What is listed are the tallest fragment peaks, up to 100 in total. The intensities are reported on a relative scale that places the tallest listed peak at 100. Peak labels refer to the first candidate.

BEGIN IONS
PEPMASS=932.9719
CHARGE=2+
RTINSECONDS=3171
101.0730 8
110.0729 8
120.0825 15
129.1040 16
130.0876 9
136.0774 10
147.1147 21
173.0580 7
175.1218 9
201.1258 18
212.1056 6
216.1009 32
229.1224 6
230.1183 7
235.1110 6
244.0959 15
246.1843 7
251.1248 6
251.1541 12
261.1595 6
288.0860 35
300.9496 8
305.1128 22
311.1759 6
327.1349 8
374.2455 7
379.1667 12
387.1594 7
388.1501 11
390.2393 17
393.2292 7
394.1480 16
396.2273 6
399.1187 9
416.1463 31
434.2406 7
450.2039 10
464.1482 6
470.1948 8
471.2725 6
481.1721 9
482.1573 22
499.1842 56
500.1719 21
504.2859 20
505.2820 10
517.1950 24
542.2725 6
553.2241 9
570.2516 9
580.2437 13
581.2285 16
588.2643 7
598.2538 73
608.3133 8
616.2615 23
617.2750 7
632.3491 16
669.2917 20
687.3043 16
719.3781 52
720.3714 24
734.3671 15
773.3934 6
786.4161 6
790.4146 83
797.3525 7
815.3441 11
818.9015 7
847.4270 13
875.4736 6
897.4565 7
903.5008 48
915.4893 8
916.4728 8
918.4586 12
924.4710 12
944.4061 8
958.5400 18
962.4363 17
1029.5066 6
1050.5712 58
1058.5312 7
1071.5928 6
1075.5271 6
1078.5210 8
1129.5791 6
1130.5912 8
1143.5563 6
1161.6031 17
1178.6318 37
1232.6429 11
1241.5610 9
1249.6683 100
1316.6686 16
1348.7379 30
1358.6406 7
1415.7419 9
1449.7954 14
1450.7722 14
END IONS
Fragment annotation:
147.1147 → y1
246.1843 → y2
390.2393 → y4
504.2859 → y5
632.3491 → y6
719.3781 → y7
790.4146 → y8
903.5008 → y9
1050.5712 → y10
1178.6318 → y11
1249.6683 → y12
1348.7379 → y13
1449.7954 → y14
173.0580 → b2
288.0860 → b3
416.1463 → b4
517.1950 → b5
616.2615 → b6
687.3043 → b7
962.4363 → b9
1075.5271 → b10
129.1040 → y1-H2O
130.0876 → y1-NH3
773.3934 → y8-NH3
1161.6031 → y11-NH3
1232.6429 → y12-NH3
399.1187 → b4-NH3
499.1842 → b5-H2O
500.1719 → b5-NH3
598.2538 → b6-H2O
669.2917 → b7-H2O
797.3525 → b8-H2O
388.1501 → a4
201.1258 → int. TV
212.1056 → int. QT-H2O
216.1009 → int. SQ
230.1183 → int. QT
244.0959 → int. DQ
101.0730 → Q immonium
120.0825 → F immonium
Best candidate: N(+0.98)GDQTVAQFIASQNGSVK
Assignment confidence: very strong
Modified residues: deamidation on N1; Molecular formula: C78H125N23O30; Theoretical neutral mass: 1863.8963 Da; Mass error: +17.7 ppm; Bond coverage: 15 of 17; Taxon: Leuconostoc gasicomitatum; Measured neutral mass: 1863.929 Da

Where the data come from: Recorded for this sample: material: bacterial cells; medium: meat simulation medium; time: exponential growth phase. The digest was prepared with trypsin. MS/MS on Q Exactive HF-X, fragmentation by HCD.